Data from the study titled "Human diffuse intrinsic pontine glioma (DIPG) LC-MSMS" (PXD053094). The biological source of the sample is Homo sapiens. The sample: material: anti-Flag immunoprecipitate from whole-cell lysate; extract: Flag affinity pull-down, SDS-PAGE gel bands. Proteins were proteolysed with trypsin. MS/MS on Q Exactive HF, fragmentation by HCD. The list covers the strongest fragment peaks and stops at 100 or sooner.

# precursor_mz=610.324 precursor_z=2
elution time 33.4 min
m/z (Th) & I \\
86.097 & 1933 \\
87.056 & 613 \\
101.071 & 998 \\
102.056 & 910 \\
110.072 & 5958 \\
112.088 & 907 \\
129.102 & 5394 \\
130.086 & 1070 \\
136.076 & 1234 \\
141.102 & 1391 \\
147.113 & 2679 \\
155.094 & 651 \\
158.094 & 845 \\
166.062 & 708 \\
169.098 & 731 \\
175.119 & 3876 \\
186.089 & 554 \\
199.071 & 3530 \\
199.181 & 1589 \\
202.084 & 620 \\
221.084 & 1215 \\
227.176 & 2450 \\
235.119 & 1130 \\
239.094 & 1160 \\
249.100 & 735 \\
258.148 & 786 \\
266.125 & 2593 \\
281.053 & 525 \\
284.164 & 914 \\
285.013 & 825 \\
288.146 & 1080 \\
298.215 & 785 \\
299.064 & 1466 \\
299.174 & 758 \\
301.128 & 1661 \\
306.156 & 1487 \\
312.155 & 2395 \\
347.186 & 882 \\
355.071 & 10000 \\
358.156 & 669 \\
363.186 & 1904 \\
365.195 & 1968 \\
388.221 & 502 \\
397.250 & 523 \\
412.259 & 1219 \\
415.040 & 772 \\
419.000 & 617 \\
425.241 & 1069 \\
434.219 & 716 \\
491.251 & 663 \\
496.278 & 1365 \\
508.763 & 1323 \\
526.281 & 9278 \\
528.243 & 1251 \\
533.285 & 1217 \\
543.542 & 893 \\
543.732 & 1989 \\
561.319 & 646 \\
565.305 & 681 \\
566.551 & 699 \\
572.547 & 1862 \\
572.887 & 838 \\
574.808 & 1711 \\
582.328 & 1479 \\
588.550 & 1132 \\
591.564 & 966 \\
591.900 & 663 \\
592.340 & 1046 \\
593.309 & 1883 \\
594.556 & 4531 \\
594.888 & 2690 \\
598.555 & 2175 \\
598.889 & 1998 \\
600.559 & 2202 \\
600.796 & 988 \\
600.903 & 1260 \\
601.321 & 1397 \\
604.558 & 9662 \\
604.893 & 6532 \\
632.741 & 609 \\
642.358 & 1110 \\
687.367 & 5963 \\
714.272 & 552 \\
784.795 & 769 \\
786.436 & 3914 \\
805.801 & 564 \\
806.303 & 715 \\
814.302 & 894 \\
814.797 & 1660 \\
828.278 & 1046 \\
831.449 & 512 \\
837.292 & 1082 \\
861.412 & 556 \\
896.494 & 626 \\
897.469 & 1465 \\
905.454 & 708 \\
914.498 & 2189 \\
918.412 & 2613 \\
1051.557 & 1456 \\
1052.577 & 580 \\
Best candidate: APHQVPVQSEK, 99%
Modifications: none
Elemental formula: C53H86N16O17
Calculated mass: 1218.6357 Da
Bond coverage: 8 of 10
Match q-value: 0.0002
Protein: Pre-mRNA cleavage complex 2 protein Pcf11 (PCF11, O94913)
Location: 268-278
Taxon: Homo sapiens
Precursor neutral mass: 1218.633 Da
Stretches of unproven order: P6-V7, S9-E10
Peak annotations: 101.071 imm. Q; 102.056 imm. E; 110.072 imm. H; 129.102 y(1)-18; 130.086 y(1)-17; 141.102 a(2); 147.113 y(1); 169.098 b(2); 258.148 y(2)-18; 288.146 b(3)-18; 306.156 b(3); 363.186 y(3); 365.195 internal HQV; 434.219 b(4); 491.251 y(4); 526.281 y(9)^2; 533.285 b(5); 574.808 y(10)^2; 601.321 precursor-18^2; 687.367 y(6); 786.436 y(7); 896.494 y(8)-18; 897.469 y(8)-17; 914.498 y(8); 1051.557 y(9)